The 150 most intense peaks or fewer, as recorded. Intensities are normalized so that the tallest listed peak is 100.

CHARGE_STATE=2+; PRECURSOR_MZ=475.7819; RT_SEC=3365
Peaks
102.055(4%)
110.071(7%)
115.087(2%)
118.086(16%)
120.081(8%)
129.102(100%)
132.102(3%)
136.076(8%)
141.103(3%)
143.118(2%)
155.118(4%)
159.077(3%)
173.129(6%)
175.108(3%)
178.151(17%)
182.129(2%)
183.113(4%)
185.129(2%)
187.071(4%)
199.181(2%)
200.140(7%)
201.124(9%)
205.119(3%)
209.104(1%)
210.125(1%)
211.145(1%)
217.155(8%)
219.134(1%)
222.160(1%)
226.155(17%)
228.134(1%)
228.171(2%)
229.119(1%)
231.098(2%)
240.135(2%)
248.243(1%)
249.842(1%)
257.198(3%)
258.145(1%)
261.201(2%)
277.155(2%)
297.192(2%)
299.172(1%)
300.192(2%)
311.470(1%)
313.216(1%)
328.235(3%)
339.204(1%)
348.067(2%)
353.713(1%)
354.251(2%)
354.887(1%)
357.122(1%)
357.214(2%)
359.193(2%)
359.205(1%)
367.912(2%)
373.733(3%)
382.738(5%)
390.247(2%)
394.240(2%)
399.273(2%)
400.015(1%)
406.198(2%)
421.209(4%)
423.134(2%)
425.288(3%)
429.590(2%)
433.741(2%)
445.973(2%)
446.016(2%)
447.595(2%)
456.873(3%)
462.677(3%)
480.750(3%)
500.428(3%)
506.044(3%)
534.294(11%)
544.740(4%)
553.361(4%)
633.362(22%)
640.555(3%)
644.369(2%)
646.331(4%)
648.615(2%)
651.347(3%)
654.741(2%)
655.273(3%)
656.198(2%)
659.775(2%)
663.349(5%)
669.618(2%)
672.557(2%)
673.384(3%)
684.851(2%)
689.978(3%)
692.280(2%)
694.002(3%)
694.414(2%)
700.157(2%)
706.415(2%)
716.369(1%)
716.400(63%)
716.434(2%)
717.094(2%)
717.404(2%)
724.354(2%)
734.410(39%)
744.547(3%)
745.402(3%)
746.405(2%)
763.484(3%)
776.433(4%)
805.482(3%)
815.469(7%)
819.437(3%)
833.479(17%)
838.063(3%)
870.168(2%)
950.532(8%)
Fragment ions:
118.09: y1 +V
217.16: y2 +V
258.15: b2 +KE
421.21: b3 +Y
534.29: b4 +L
633.36: b5 +V
734.41: b6 +T
833.48: b7 +V
300.19: y3-H2O
240.14: b2-H2O
716.40: b6-H2O
359.19: b6-NH3++
815.47: b7-H2O
706.42: a6
805.48: a7
406.20: internal-EYL
102.06: Imm-E
136.08: Imm-Y
717.40: b6-H2O isotope
Proposed peptide: KEYLVTVV
Match probability: 0.99
Modified residues: none | Chemical formula: C45H75N9O13 | Theoretical neutral mass: 949.5484 Da | Precursor error: +0.9 ppm | Intensity explained: 35% | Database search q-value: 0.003 | From protein: Protocadherin Fat 1 (FAT1, Q14517) | Residues: 2148-2155 | Protein's organism: Homo sapiens | Measured neutral mass: 949.549 Da

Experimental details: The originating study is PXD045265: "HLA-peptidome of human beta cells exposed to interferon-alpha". Source species: Homo sapiens. HLA-I immunoprecipitation with W6/32 antibody, peptides eluted in 10% acetic acid, fractionated by RP-HPLC (odd/even pools), analysed on Ultimate 3000 RSLCnano with Fusion Lumos, C18 column, DDA, label-free. The sample: strain: ECN90 beta-cell line; material: pancreatic beta cells; treatment: interferon-alpha; fraction: even HPLC fractions pool. Peptides analyzed as is, no protease digest.